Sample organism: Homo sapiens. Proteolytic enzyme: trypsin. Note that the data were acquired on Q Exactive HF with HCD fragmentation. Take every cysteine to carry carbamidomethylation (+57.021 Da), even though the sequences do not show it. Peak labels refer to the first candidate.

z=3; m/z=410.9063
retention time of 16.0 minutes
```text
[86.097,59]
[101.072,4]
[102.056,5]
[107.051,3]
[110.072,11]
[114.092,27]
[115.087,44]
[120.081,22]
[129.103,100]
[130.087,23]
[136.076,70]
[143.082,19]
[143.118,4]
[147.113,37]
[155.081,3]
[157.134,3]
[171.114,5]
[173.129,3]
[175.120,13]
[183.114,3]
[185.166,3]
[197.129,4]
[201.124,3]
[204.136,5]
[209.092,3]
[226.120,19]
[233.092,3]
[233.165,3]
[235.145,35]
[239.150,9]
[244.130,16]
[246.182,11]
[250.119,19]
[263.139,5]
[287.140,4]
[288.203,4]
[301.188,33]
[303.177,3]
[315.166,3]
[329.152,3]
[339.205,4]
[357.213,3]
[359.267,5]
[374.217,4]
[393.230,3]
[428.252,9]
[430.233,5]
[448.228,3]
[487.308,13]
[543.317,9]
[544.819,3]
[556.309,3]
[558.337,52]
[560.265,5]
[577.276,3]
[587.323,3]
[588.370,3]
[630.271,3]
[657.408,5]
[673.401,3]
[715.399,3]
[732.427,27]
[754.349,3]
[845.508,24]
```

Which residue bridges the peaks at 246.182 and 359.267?
The gap equals 113.085 and corresponds to leucine or isoleucine (L/I), which has a residue mass of 113.084.

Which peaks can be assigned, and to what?
147.11  y(1)
246.18  y(2)
359.27  y(3)
588.37  y(5)
732.43  y(7)
845.51  y(8)
487.31  y(9)++
544.82  y(10)++
143.08  b(2)
556.31  b(6)
129.10  y(1)-H2O
130.09  y(1)-NH3
715.40  y(7)-NH3
115.09  a(2)
315.17  ADK internal
357.21  DKL internal
428.25  ADKL internal
430.23  STQI internal
86.10  L/I immonium
101.07  Q immonium

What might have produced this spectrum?
AADKLGSTQIVK (prob. 99%)